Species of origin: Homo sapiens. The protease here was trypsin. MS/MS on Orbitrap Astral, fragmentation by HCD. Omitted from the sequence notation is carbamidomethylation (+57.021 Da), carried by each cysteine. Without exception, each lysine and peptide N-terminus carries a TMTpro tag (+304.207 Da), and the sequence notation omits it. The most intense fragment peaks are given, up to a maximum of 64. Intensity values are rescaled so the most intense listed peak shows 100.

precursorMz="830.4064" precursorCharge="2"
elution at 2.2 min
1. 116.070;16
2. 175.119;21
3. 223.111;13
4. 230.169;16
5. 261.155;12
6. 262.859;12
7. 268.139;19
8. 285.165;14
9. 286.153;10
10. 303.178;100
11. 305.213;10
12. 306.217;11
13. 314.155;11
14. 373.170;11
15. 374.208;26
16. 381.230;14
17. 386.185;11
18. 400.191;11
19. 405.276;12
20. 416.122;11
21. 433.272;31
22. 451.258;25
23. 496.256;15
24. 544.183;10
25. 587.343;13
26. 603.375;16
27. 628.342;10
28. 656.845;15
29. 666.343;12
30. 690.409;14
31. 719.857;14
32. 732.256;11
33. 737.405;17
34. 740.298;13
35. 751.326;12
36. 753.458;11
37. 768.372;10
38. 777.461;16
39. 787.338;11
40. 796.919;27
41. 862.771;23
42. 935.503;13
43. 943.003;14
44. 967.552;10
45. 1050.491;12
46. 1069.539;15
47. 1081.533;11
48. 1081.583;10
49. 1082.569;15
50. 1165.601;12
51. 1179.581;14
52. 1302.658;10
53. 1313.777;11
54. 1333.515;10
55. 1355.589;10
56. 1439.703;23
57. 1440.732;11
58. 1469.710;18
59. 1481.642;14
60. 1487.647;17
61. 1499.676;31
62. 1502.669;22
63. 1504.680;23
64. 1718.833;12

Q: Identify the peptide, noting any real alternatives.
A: QVASSTGFCDQR (0.99)

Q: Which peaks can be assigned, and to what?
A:
175.119	y1
303.178	y2
433.272	b1
603.375	b3
690.409	b4
935.503	b7
1082.569	b8
285.165	y2-H2O
286.153	y2-NH3
400.191	y3-H2O
405.276	a1
305.213	whole tag